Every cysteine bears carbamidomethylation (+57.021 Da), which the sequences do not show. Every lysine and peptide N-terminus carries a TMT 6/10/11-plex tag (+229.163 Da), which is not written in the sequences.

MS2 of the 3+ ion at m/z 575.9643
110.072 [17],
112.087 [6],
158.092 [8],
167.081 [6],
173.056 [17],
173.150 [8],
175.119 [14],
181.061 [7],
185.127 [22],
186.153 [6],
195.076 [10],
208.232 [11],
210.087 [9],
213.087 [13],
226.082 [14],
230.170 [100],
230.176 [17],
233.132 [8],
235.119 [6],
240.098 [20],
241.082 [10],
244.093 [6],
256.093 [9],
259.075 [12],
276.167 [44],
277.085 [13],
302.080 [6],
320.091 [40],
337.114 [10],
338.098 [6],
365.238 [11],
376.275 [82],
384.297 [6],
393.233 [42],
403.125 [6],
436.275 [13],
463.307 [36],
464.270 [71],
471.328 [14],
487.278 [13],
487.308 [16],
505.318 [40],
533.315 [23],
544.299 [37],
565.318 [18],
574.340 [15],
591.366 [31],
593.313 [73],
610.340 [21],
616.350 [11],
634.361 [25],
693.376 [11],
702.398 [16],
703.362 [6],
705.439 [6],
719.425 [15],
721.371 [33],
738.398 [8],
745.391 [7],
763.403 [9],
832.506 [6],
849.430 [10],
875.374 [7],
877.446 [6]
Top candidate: YAEQQNEEEK (99%)
Modified residues: only the fixed ones
Calculated mass: 1724.8623 Da
Mass error: +5.1 ppm
Explained intensity: 48%
Protein's organism: Homo sapiens
Order not fixed by the main ion series: none
Ions assigned:
ion	m/z
tag ion	230.170
y1	376.275
b3	593.313
b2	464.270
b1	393.233
y2	505.318
b4	721.371
y3	634.361
a3	565.318
y2-H2O	487.308
a2	436.275
y3-H2O	616.350
a4	693.376
a1	365.238
b5	849.430
y4	763.403
y4-H2O	745.391
b4-H2O	703.362
y5	877.446

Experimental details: Derived from Homo sapiens. enzyme=trypsin. These are HCD spectra acquired on Q Exactive HF.